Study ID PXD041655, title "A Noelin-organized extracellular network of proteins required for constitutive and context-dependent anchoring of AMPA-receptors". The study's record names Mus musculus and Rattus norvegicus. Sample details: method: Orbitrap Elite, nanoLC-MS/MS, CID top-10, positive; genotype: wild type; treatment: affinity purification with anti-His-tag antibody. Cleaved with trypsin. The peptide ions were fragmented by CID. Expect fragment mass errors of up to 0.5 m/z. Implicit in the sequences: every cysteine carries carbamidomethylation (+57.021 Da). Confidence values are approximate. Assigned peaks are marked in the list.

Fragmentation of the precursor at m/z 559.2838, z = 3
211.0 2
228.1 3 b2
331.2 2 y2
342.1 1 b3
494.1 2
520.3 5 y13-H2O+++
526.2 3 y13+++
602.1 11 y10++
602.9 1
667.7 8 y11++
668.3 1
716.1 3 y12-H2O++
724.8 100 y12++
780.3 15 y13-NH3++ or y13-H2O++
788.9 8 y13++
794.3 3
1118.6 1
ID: VQNMSQ(+0.98)SIEVLDRR
ID confidence: 0.70
Alternatives: VQN(+0.98)MSQSIEVLDRR 0.15
Same sequence; the site is what is uncertain.
Precursor neutral mass: 1674.830 Da